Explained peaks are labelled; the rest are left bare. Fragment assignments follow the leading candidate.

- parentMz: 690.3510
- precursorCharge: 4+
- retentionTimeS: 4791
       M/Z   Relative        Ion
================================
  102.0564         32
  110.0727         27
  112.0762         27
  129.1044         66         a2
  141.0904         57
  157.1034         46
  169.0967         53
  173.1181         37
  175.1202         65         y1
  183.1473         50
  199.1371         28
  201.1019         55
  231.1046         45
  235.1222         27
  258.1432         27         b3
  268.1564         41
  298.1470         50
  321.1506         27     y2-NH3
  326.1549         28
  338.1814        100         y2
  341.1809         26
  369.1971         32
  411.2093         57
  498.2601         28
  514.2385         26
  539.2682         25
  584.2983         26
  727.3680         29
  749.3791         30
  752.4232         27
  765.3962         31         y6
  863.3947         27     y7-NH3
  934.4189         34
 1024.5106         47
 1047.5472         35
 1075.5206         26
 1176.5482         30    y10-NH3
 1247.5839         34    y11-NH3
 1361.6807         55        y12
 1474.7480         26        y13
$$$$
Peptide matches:
#1 GVTPIGTEATVEEIPAELADRAAEYR - 60%
Observed mass: 2757.375 Da

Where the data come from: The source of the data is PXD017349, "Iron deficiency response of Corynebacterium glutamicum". The origin of the sample is Corynebacterium glutamicum ATCC 13032. Conditions of this sample: strain: ATCC 13032; genotype: wild type; material: cells; medium: glucose minimal medium; time: late exponential phase; treatment: regular iron; dose: 36 µM iron. Digestion: trypsin. The experiment used TripleTOF 6600 as its mass spectrometer.